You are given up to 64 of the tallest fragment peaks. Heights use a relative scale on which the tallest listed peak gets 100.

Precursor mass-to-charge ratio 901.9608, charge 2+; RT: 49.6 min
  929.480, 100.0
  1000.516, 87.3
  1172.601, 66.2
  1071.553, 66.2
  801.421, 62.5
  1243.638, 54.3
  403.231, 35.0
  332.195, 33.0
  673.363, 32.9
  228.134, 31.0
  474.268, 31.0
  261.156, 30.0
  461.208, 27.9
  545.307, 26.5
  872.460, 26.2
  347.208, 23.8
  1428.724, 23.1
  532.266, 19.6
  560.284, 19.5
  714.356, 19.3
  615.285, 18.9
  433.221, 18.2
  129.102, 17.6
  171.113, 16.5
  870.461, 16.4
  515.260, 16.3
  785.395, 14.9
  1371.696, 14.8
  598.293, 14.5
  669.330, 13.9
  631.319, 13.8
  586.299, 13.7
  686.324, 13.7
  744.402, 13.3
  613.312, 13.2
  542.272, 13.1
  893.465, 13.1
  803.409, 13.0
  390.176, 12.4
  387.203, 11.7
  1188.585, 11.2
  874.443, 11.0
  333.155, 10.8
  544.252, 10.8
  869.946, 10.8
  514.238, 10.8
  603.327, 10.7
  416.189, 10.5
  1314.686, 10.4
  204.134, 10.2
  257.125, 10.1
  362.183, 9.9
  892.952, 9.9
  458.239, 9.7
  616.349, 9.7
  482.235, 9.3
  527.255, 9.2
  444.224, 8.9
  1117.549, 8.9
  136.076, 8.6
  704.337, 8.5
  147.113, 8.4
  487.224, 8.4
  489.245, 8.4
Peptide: VAGFGGAATAAGAGAGAAAAAGGK
How sure: 99%
Mods: none
Elemental formula: C76H123N25O26
Monoisotopic mass: 1801.9071 Da
Precursor error: -0.0 ppm
Cleavages seen: 21 of 23
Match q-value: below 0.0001
Protein: Uncharacterized protein (Esi_0044_0119, D8LNG0)
Protein positions: 187-210
Taxon: Ectocarpus siliculosus
Neutral mass: 1801.907 Da
Residues whose order the peaks leave open: V1-A2, G16-A17
Annotated peaks: y1 = 147.113, y2 = 204.134, y3 = 261.156, y4 = 332.195, y5 = 403.231, y6 = 474.268, y7 = 545.307, y9 = 673.363, y10 = 744.402, y11 = 801.421, y12 = 872.460, y13 = 929.480, y14 = 1000.516, y15 = 1071.553, y16 = 1172.601, y17 = 1243.638, y18 = 1314.686, y19 = 1371.696, y20 = 1428.724, b2 = 171.113, b3 = 228.134, b6 = 489.245, b7 = 560.284, b8 = 631.319, b10 = 803.409, b11 = 874.443, y1-18 = 129.102, b7-18 = 542.272, b8-18 = 613.312, b9-18 = 714.356, b10-18 = 785.395, a8 = 603.327, p-18(2+) = 892.952, int(GGAA) = 257.125, int(AGFG) = 333.155

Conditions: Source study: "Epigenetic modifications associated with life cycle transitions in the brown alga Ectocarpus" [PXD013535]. Source organism: Ectocarpus siliculosus. Sample conditions: strain: Ec32; material: histones from isolated nuclei; extract: acid-extracted histones, SDS-PAGE gel band, protease digest. The protease used was trypsin. Run on Q Exactive HF-X, fragmented with HCD.